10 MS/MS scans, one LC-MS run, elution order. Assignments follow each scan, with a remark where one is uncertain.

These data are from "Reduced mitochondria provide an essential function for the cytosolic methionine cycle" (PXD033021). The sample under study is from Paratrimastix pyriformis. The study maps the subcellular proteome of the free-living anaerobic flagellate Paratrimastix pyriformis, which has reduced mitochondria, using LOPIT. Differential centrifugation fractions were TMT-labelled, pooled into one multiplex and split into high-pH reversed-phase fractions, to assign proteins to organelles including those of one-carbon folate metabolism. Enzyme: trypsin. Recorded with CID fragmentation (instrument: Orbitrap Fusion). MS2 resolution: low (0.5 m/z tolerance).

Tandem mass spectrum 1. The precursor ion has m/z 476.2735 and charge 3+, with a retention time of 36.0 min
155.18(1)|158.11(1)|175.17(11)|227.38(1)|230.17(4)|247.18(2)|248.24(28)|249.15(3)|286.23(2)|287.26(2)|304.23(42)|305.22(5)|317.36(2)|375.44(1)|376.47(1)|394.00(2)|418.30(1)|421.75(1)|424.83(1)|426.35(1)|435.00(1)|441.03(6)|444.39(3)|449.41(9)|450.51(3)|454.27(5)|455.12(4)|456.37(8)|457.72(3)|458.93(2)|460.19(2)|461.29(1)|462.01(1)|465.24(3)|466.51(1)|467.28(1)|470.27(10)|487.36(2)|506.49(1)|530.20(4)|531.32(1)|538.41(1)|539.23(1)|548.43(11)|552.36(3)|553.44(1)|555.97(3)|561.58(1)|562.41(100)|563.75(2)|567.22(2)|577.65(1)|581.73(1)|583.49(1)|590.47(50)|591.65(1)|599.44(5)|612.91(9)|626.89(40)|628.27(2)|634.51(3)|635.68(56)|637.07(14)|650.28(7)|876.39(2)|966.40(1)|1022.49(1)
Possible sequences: no reliable match

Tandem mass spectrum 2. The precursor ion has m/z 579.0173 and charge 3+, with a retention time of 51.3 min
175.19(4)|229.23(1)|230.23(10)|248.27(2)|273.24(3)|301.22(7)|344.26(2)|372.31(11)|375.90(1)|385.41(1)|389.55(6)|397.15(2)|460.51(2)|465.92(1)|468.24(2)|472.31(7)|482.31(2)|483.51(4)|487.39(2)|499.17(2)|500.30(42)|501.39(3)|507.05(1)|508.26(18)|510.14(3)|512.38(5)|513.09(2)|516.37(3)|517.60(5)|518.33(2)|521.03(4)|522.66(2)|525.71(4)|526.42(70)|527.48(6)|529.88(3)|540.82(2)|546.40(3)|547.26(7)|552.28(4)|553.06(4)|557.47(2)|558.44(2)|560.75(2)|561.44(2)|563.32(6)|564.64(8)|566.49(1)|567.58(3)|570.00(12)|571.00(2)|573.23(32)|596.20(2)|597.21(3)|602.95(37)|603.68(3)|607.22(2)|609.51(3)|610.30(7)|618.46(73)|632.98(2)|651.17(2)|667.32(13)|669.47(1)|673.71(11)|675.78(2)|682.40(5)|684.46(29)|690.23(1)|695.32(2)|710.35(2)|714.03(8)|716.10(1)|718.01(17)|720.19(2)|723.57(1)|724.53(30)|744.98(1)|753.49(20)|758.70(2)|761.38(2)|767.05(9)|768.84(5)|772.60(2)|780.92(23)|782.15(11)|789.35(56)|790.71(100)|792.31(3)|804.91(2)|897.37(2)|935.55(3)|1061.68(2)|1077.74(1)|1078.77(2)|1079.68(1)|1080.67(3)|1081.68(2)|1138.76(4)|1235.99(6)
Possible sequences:
  (+229.16)-AAQPPK(+229.16)PANNIR, probability 99%
Interpreted peaks: 618.46: y9²⁺ | 526.42: b6²⁺ | 500.30: b3 | 573.23: p-H2O³⁺ | 724.53: b10²⁺ | 684.46: y6 | 780.92: b11²⁺ | 718.01: y11²⁺ | 667.32: b9²⁺ or y6-NH3 | 570.00: y8²⁺ | 372.31: b2 | 301.22: b1 | 472.31: a3 | 682.40: y10²⁺ | 175.19: y1 | 1138.76: y8 | 273.24: a1 | 516.37: y4 | 501.39: b3 iso1 | 344.26: a2

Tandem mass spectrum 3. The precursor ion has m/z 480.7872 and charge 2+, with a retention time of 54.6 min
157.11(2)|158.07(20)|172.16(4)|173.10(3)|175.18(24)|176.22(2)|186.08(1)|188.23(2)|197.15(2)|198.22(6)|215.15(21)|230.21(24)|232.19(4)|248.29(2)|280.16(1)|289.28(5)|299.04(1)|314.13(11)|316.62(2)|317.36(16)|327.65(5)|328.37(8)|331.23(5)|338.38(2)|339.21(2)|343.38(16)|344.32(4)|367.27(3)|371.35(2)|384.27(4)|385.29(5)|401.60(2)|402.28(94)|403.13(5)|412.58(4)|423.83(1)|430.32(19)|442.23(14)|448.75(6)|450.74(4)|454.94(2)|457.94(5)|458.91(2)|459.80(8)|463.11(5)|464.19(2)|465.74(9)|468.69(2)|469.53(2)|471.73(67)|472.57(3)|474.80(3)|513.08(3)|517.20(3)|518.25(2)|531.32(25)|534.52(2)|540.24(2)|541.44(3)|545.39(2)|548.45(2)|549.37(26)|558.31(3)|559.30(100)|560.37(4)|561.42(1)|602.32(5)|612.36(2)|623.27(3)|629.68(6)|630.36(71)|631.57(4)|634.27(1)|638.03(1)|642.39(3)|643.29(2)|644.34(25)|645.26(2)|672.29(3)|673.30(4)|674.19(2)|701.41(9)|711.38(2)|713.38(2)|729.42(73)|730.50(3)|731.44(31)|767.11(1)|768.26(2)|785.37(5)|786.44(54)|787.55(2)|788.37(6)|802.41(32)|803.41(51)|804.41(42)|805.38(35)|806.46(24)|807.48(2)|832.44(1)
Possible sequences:
  (+229.16)-SLEAVGR, probability 55%
  (+229.16)-SIEAVGR, probability 40%
The sequence fits with Ile and with Leu.
Interpreted peaks (best match): 559.30: b3 | 402.28: y4 | 729.42: b5 | 630.36: b4 | 471.73: p-H2O²⁺ | 786.44: b6 | 531.32: y5 or a3 | 644.34: y6 | 175.18: y1 | 215.15: y2-NH3 | 158.07: y1-NH3 | 430.32: b2 | 317.36: b1 | 701.41: a5 | 403.13: y4 iso1 | 385.29: y4-NH3 | 331.23: y3 | 289.28: a1 | 384.27: y4-H2O | 560.37: b3 iso1 | 232.19: y2 | 730.50: b5 iso1 | 787.55: b6 iso1 | 645.26: y6 iso1

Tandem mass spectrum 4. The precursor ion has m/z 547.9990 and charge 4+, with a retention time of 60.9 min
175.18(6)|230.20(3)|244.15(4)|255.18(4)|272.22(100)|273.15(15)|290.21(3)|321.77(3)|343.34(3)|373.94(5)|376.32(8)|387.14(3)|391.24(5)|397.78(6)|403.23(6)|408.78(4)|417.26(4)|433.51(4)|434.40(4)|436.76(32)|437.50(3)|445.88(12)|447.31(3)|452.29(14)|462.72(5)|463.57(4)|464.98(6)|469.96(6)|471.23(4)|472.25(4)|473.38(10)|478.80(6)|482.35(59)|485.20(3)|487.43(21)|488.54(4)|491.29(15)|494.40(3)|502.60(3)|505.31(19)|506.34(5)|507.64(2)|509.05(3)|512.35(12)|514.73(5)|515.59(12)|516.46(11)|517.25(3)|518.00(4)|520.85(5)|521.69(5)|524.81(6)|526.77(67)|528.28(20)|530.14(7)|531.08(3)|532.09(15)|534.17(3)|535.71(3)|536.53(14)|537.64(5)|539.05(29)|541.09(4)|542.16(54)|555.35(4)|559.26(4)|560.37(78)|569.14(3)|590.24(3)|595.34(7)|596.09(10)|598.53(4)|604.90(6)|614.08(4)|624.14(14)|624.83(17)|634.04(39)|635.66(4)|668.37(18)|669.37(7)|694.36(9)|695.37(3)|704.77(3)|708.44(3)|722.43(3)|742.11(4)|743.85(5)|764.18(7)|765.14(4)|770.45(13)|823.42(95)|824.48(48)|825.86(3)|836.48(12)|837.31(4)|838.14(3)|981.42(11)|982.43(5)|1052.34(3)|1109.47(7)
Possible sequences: none found

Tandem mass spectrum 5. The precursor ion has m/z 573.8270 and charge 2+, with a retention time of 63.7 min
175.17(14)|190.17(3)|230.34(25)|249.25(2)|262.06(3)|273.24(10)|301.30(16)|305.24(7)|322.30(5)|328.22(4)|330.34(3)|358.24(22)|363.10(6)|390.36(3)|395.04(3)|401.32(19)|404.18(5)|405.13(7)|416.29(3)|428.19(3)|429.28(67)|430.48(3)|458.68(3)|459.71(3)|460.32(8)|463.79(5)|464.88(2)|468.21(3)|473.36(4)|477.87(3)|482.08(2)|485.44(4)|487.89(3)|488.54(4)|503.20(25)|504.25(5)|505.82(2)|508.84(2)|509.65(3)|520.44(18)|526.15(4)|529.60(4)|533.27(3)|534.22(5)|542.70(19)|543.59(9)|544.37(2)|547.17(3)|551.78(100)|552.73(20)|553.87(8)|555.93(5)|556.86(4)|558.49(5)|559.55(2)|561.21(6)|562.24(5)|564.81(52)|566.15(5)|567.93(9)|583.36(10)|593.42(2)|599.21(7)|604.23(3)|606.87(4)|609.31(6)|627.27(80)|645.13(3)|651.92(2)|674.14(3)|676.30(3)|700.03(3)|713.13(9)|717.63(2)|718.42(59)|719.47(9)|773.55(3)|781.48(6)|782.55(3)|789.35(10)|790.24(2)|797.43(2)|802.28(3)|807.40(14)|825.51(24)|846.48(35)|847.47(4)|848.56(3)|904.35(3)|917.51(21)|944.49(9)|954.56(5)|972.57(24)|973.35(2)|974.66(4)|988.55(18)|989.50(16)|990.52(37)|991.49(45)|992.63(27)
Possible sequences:
  (+229.16)-AGAPTPTFR, probability 90%
Interpreted peaks: 627.27: b5 | 429.28: b3 | 718.42: y6 | 564.81: p-H2O²⁺ | 846.48: y8 | 503.20: y4-NH3 | 825.51: b7 | 972.57: b8 | 358.24: b2 | 401.32: a3 | 520.44: y4 | 301.30: b1 | 807.40: b7-H2O | 175.17: y1 | 273.24: a1 | 789.35: y7 | 719.47: y6 iso1 | 609.31: b5-H2O | 322.30: y2 | 504.25: y4-NH3 iso1 | 954.56: b8-H2O | 847.47: y8 iso1 | 330.34: a2 | 430.48: b3 iso1 | 790.24: y7 iso1

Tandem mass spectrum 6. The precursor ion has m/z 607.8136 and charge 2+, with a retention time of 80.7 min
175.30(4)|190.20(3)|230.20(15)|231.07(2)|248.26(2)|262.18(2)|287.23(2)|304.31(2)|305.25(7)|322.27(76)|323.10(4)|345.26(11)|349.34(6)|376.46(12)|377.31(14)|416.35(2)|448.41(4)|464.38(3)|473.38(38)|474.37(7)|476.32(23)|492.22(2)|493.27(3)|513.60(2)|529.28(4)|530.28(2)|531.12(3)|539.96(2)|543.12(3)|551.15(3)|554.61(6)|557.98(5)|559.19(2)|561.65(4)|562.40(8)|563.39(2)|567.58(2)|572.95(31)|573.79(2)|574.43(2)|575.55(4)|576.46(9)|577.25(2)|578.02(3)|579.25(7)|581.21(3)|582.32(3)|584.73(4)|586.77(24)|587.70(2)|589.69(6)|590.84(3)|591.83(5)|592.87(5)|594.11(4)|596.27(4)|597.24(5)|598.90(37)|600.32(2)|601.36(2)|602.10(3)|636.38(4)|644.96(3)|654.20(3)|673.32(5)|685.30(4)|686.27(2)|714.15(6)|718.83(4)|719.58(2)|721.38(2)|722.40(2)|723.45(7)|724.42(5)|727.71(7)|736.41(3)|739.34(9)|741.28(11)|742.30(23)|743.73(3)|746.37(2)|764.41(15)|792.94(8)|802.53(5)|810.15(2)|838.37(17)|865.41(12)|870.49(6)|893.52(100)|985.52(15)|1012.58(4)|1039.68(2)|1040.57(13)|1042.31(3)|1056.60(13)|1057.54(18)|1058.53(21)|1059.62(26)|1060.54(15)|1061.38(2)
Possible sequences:
  (+229.16)-FVQC(+57.02)EFR, probability 25%
Interpreted peaks: 893.52: b5 | 322.27: y2 | 598.90: p-H2O²⁺ | 476.32: b2 | 838.37: y6 | 764.41: b4 | 377.31: b1 | 1040.57: b6 | 739.34: y5 | 576.46: a3 | 305.25: y2-NH3 | 349.34: a1 | 1012.58: a6 | 448.41: a2 | 175.30: y1 | 736.41: a4 | 722.40: y5-NH3 | 721.38: y5-H2O

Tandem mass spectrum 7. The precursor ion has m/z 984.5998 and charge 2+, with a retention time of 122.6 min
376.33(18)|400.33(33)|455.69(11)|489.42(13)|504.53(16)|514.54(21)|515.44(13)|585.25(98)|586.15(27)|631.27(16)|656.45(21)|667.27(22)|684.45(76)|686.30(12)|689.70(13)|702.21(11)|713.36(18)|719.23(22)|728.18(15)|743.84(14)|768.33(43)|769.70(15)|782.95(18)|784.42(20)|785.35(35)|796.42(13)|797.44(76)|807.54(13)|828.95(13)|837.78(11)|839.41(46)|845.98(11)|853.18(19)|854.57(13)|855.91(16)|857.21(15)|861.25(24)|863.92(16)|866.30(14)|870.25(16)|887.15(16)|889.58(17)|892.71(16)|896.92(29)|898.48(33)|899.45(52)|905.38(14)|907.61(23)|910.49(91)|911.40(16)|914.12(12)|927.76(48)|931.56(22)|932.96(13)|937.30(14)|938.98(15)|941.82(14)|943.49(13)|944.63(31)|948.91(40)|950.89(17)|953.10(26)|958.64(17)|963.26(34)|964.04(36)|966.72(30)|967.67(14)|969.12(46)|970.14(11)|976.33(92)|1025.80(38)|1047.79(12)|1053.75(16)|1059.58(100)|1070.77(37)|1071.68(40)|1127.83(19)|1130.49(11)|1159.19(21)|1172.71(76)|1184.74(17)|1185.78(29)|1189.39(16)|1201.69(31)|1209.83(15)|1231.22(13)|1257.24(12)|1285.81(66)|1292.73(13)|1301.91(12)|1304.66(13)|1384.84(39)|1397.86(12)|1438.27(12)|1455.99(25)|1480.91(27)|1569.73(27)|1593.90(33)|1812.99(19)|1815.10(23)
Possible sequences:
  (+229.16)-LLEQANPITQAALK(+229.16), probability 70%
Interpreted peaks: 585.25: b3 | 1070.77: y8 | 898.48: b6 | 586.15: b3 iso1 | 784.42: b5 | 376.33: y1 | 713.36: b4 | 1184.74: y9 | 631.27: y4 | 1209.83: b9 | 489.42: y2

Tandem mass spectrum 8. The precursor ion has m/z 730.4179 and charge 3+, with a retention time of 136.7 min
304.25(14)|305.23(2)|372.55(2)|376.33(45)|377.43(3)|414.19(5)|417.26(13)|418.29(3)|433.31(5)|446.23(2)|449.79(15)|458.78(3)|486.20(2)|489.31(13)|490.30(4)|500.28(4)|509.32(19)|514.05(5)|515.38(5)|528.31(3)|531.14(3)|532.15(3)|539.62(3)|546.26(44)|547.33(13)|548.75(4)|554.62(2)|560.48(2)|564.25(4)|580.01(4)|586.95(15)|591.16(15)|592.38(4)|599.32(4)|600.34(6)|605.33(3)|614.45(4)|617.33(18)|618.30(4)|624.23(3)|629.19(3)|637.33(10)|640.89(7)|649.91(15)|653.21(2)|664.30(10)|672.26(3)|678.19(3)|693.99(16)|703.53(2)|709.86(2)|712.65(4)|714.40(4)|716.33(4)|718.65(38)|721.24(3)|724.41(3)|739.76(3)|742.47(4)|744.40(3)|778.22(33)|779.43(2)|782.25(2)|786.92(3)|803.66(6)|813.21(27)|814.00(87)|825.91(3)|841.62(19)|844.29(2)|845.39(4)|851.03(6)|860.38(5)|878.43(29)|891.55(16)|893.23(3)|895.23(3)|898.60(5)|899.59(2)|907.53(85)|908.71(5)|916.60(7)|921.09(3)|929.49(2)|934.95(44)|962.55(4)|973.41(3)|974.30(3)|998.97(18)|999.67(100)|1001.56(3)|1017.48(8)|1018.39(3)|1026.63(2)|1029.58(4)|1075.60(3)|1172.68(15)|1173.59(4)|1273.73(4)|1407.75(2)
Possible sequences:
  (+229.16)-ATLSAATATPLAPLTYELR, probability 99%
Interpreted peaks: 878.43: b16-H2O²⁺ or b16-NH3²⁺ | 509.32: b9²⁺ | 998.97: b18-H2O²⁺ | 891.55: y7 | 1172.68: y10 | 586.95: y10²⁺ | 649.91: b12²⁺ | 417.26: y3 | 637.33: y11²⁺ | 1017.48: b9 | 916.60: b8 | 515.38: b3 | 845.39: b7 | 1273.73: y11 | 1173.59: y10 iso1 | 962.55: y8 | 744.40: b6 | 418.29: y3 iso1 | 1075.60: y9 | 1018.39: b9 iso1

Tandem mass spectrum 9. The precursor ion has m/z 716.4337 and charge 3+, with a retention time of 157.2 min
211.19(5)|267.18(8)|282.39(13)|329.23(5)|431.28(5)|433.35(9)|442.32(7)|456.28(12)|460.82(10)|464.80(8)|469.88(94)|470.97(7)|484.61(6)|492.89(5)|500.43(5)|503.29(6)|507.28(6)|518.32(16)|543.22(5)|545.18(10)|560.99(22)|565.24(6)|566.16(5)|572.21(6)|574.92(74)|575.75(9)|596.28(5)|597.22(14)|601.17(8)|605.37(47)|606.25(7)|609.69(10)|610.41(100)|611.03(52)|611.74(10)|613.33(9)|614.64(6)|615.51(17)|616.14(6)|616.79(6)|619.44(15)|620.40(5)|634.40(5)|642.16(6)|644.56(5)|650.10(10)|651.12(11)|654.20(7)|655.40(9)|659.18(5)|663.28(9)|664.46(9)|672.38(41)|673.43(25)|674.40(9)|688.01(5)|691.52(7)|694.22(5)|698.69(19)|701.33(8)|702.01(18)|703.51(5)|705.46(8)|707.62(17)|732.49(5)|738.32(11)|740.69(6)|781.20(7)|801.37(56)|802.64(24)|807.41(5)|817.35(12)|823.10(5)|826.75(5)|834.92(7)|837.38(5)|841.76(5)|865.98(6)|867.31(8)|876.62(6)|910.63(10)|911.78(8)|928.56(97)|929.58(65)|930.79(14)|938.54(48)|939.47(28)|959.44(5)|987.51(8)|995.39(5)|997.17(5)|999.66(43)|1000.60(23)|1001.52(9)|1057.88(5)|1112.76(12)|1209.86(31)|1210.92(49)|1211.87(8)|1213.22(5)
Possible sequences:
  (+229.16)-VLTEEHPLAPLVLAFLR, probability 98%
Interpreted peaks: 610.41: b9²⁺ | 928.56: y8 | 469.88: b6²⁺ | 574.92: b8²⁺ | 929.58: y8 iso1 | 801.37: b5 | 938.54: b6 | 605.37: y11²⁺ | 999.66: y9 | 672.38: b4 | 1209.86: y11 | 939.47: b6 iso1 | 1000.60: y9 iso1 | 518.32: b7²⁺ | 619.44: y5 | 1112.76: y10 | 738.32: y13²⁺ | 650.10: b10-H2O²⁺ | 464.80: y8²⁺ | 442.32: b2 | 329.23: b1 | 620.40: y5 iso1 | 500.43: y9²⁺

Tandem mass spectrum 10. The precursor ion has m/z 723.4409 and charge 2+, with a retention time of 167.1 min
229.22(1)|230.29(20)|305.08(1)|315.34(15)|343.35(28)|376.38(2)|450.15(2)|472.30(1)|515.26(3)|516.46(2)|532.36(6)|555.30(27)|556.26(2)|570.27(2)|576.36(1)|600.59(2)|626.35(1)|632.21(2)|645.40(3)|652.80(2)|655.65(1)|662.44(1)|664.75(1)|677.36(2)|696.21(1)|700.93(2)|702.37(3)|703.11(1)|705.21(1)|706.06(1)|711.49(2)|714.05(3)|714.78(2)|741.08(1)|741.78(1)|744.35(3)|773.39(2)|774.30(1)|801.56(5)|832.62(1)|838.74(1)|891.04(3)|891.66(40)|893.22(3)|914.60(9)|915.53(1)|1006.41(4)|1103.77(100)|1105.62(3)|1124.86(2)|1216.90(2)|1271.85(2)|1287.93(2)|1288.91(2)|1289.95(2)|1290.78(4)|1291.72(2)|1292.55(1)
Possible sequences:
  (+229.16)-IPDFVLPLFR, probability 99%
Interpreted peaks: 1103.77: y9 | 891.66: y7 | 343.35: b1 | 555.30: b3 | 315.34: a1 | 914.60: b6 | 532.36: y4 | 801.56: b5 | 744.35: y6 | 515.26: y4-NH3 | 702.37: b4 | 645.40: y5 | 556.26: b3 iso1 | 1271.85: b9 | 915.53: b6 iso1